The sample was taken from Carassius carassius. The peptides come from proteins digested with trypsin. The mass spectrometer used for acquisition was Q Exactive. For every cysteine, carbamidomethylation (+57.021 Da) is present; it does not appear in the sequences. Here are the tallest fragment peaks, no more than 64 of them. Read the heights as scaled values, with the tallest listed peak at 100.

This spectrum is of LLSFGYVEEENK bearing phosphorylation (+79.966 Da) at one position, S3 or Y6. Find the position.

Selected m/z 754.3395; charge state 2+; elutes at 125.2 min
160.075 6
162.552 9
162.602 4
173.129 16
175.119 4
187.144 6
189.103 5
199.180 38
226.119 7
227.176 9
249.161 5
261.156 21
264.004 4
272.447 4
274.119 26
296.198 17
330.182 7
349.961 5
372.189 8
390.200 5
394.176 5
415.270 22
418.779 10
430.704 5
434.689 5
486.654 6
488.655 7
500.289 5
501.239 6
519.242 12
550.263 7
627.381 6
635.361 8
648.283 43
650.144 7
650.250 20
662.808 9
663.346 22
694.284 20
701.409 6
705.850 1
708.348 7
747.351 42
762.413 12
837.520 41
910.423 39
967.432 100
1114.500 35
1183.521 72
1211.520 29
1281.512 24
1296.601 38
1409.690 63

Modified at S3: LLS[+79.9663]FGYVEEENK. Agreement with y7 at 910.423, y8 at 967.432 and y9 at 1114.500 is found for S3 but not for Y6.

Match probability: 99%
Peak labels: a2 at 199.180; b2 at 227.176; y2 at 261.156; b3-H3PO4 at 296.198; y3-H2O at 372.189; y3 at 390.200; b3 at 394.176; b5-H3PO4 at 500.289; y4-H2O at 501.239; y4 at 519.242; y5 at 648.283; b6-H3PO4 at 663.346; y6 at 747.351; b7-H3PO4 at 762.413; y7 at 910.423; y8 at 967.432; y9 at 1114.500; y10-H3PO4 at 1183.521; y10 at 1281.512; y11-H3PO4 at 1296.601